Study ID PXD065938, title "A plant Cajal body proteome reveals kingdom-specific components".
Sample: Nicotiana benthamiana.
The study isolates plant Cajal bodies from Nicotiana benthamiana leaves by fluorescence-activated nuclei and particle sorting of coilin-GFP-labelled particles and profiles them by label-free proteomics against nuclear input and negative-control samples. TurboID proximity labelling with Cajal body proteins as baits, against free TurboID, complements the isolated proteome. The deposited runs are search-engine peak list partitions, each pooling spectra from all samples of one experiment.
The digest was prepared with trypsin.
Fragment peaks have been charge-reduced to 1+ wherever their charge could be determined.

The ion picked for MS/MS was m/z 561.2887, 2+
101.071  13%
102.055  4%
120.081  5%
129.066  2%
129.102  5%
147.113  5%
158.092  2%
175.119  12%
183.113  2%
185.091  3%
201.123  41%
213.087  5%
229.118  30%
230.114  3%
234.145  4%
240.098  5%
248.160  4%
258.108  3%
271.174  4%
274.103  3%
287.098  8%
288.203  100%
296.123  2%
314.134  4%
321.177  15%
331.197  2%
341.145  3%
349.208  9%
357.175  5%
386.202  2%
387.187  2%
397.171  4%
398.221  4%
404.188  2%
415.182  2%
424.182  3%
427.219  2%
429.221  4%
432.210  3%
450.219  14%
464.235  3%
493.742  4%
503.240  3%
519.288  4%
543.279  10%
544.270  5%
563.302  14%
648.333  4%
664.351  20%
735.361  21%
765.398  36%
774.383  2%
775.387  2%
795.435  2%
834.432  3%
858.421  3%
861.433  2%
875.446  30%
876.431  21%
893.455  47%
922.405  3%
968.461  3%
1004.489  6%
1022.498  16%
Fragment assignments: y1 +K = 147.113, y2 +S = 234.145, y3 +S = 321.177, y4 +E = 450.219, y5 +L = 563.302, y6 +T = 664.351, y7 +T = 765.398, y8 +Q = 893.455, y9 +E = 1022.498, b2 +VE = 229.118, b3 +Q = 357.175, y1-H2O = 129.102, y4-H2O = 432.210, y8-H2O = 875.446, y8-NH3 = 876.431, y9-H2O = 1004.489, y9-NH3 2+ = 503.240, a2 = 201.123, internal QT = 230.114, internal EQ-H2O = 240.098, internal EQ = 258.108, imm. Q = 101.071, imm. E = 102.055
Candidate: VEQTTLESSK
Confidence in the match: 0.99
Also possible: nothing close
Formula: C46H80N12O20; Precursor mass error: +1.5 ppm; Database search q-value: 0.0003; Observed mass: 1120.563 Da; Stretches of unproven order: none